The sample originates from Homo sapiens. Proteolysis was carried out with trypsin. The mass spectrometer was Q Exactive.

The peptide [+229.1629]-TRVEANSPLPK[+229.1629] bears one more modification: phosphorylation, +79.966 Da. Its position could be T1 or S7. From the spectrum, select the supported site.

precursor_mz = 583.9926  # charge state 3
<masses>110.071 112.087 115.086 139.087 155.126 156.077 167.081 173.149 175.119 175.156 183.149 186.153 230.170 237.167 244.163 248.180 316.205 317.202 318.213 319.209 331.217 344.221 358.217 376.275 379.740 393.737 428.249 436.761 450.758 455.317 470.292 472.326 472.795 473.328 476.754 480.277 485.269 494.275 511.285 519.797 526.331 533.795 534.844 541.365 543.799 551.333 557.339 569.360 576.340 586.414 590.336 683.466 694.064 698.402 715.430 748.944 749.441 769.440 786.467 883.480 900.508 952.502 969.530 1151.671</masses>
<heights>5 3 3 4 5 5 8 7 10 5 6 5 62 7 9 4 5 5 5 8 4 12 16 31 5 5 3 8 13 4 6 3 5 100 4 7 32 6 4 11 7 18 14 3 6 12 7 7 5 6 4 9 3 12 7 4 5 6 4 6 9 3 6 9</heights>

b2++ at 244.163, b4++ at 358.217 and b6++ at 450.758 can be explained by S7 but not by T1. The residue carrying it is S7: [+229.1629]-TRVEANS[+79.9663]PLPK[+229.1629].

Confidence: 99%
Assignments: y1+ 376.275, y2+ 473.328, y2++ 237.167, y3+ 586.414, y4+ 683.466, b1+ 331.217, b2++ 244.163, b4+ 715.430, b4++ 358.217, b5+ 786.467, b5++ 393.737, b6+ 900.508, b6++ 450.758, y2-H2O+ 455.317, b2-NH3+ 470.292, b3-NH3+ 569.360, b4-NH3+ 698.402, b5-NH3+ 769.440, b6-NH3+ 883.480, b7-H3PO4+ 969.530, b7-H3PO4++ 485.269, b8-H3PO4++ 533.795, b9-H3PO4++ 590.336, parent-H3PO4+++ 551.333, Imm-R-NH3 112.087, whole tag 230.170